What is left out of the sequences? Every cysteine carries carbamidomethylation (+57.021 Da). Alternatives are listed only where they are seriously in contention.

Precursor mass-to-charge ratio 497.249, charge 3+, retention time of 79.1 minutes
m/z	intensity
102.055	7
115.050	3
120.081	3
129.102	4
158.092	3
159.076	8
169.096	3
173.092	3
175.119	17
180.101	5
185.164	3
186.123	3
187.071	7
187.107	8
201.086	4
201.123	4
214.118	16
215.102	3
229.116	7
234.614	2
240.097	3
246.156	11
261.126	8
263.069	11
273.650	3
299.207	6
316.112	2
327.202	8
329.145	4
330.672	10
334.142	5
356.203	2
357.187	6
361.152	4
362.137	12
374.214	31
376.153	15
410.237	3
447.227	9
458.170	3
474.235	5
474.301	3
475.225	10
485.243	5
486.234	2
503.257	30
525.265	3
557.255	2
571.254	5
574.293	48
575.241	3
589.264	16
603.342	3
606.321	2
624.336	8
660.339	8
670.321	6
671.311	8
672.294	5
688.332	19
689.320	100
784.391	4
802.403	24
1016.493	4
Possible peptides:
  GGVIM[Oxidation]DVIDAEQAR (99%)
Molecular formula: C61H104N18O23S; Calculated monoisotopic mass: 1488.7242 Da; Share of listed intensity explained: 88%; Bond coverage: 12 of 13; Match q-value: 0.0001; Source protein: pyridoxal 5'-phosphate synthase (glutamine hydrolyzing) (AXG93_2590s1040, A0A176VQC0); Organism: Marchantia polymorpha; Order taken from the database: none
Ion assignments: {"y6": 689.320, "y5": 574.293, "y3": 374.214, "y4": 503.257, "y7": 802.403, "b7": 688.332, "y1": 175.119, "b6": 589.264, "b3": 214.118, "int IM[Oxidation]D": 376.153, "int M[Oxidation]DV": 362.137, "y2": 246.156, "int M[Oxidation]D": 263.069, "int VIM[Oxidation]D": 475.225, "b7-CH4SO": 624.336, "a7": 660.339, "int IM[Oxidation]": 261.126, "int DA-CO": 159.076, "y6-H2O": 671.311, "b4": 327.202, "int DV-CO": 187.107, "int ID": 229.116, "int DA": 187.071, "Imm-E": 102.055, "y3-NH3": 357.187, "b7-H2O": 670.321, "a4": 299.207, "b5": 474.235, "b6-H2O": 571.254, "y6-NH3": 672.294, "y4-H2O": 485.243, "int AE": 201.086, "y7-H2O": 784.391, "int AEQ": 329.145, "int ID-CO": 201.123, "y9": 1016.493, "b2": 115.050, "a3": 186.123, "y1-NH3": 158.092, "int AE-CO": 173.092, "b5-CH4SO": 410.237, "b6-CH4SO": 525.265, "int DV": 215.102, "y3-H2O": 356.203, "int DAE": 316.112, "y4-NH3": 486.234}

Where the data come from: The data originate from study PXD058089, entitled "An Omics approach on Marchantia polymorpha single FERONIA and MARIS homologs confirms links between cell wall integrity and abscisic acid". Species of origin: Marchantia polymorpha. The sample: run type: fraction series; material: thallus with rhizoids; pooled conditions: Tak-1, Tak-2, Mpfer-1, Mpmri-1; extract: strong cation exchange fractionation; fraction: SCX fraction 7. The protein sample was treated with trypsin for digestion. MS instrument: Q Exactive Plus | fragmentation: HCD.